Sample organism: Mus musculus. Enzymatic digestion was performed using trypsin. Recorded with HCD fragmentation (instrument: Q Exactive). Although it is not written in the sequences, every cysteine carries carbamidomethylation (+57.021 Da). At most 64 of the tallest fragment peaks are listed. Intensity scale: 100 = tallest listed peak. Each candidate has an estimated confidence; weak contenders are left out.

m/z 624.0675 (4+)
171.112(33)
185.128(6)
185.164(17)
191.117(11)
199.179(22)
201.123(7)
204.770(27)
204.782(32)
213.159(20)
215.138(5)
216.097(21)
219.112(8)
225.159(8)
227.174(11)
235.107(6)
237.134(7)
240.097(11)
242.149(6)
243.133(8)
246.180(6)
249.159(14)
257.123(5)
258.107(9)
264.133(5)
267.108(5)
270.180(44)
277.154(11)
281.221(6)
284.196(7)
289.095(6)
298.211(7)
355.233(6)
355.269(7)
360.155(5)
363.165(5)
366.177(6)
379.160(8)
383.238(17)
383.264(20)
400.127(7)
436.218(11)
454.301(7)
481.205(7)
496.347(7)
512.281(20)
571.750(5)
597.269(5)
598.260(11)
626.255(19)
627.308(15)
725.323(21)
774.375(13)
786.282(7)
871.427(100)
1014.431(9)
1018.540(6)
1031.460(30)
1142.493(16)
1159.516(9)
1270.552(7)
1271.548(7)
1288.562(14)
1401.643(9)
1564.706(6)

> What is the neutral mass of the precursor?
2492.241 Da, the result of (m/z minus 1.00728) times 4.

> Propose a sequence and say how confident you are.
GLVLIAFSQYLQ[+0.9840]QCPFDEHVK
Probability correct: 90%
Runners-up: GLVLIAFSQYLQQ[+0.9840]CPFDEHVK (5%)

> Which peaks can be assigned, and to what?
246.18 y2 | 383.24 y3 | 512.28 y4 | 627.31 y5 | 774.38 y6 | 871.43 y7 | 436.22 y7^2 | 1031.46 y8 | 1159.52 y9 | 1288.56 y10 | 1401.64 y11 | 1564.71 y12 | 171.11 b2 | 270.18 b3 | 383.26 b4 | 496.35 b5 | 1014.43 y8-NH3 | 1142.49 y9-NH3 | 571.75 y9-NH3^2 | 1270.55 y10-H2O | 355.27 a4 | 185.13 internal IA | 185.16 internal LV-CO | 191.12 internal AF-CO | 199.18 internal LI-CO | 213.16 internal LV | 215.14 internal LQ[+0.9840]-CO | 216.10 internal SQ | 219.11 internal AF | 227.17 internal LI | 235.11 internal FS | 237.13 internal HV | 243.13 internal LQ[+0.9840] | 249.16 internal YL-CO | 258.11 internal Q[+0.9840]Q | 267.11 internal EH | 277.15 internal YL | 289.10 internal QC | 298.21 internal LIA | 360.16 internal PFD | 363.17 internal FSQ | 366.18 internal EHV | 379.16 internal SQY | 481.21 internal DEHV | 626.26 internal PFDEH | 725.32 internal PFDEHV | 1271.55 y10-H2O+i

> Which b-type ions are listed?
b2, b3, b4 and b5.

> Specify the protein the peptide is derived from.
Albumin (ALB, P02769, Bos taurus), residues 45 to 65.

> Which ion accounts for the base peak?
Peak m/z 871.427 -> y7: the last 7 residues (PFDEHVK), charge 1+.